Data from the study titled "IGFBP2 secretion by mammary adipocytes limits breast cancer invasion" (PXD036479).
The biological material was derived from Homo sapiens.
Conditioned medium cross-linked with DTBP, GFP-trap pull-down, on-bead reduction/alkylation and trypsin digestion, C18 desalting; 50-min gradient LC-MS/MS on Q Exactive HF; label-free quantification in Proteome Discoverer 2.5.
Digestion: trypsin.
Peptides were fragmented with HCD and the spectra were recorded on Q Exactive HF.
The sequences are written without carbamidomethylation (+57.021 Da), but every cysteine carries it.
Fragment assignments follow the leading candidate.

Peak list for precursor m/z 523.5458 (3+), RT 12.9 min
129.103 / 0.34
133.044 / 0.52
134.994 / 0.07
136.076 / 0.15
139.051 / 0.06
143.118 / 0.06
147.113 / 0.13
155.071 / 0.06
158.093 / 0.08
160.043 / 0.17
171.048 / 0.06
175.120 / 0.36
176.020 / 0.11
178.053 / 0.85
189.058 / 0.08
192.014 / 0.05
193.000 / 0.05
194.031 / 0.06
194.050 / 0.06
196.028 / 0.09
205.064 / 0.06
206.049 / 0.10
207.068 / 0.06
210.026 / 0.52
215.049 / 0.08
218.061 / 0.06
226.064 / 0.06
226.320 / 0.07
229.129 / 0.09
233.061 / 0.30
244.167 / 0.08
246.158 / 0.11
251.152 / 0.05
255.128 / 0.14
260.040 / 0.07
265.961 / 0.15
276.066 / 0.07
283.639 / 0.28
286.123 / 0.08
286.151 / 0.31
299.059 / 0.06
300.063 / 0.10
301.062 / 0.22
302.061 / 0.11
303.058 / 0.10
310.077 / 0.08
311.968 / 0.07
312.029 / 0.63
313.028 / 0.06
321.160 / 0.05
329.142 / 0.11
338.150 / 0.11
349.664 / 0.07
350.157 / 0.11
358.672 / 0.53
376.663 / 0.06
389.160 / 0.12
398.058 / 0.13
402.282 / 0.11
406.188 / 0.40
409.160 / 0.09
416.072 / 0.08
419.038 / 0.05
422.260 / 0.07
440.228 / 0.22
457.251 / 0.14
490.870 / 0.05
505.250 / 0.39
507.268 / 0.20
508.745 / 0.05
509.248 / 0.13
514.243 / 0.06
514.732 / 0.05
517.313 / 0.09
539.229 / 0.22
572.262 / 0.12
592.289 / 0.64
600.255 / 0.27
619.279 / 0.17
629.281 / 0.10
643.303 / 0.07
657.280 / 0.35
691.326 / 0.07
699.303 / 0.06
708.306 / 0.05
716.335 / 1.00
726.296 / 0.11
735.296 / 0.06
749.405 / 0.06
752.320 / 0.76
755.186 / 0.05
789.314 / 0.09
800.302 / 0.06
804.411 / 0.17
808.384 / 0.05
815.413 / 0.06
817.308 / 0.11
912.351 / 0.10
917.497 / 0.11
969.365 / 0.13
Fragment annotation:
mz,ion
175.120,y1
246.158,y2
406.188,y3
505.250,y4
592.289,y5
752.320,y6
376.663,y6²⁺
912.351,y7
969.365,y8
286.151,b2
440.228,b4
600.255,b5
657.280,b6
329.142,b6²⁺
817.308,b7
409.160,b7²⁺
158.093,y1-NH3
229.129,y2-NH3
389.160,y3-NH3
735.296,y6-NH3
572.262,a5
629.281,a6
789.314,a7
133.044,immonium C(cam)
Rank 1: REPGCGCCSVCAR
Match confidence: 99%
Competing matches: none
Modifications: only the fixed ones | Calculated monoisotopic mass: 1567.6112 Da | Error: +2.8 ppm | Share of listed intensity explained: 35% | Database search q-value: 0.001 | Neutral mass: 1567.616 Da | Peptide ends: one end was not made by the enzyme | Order taken from the database: R1-E2, P3-G4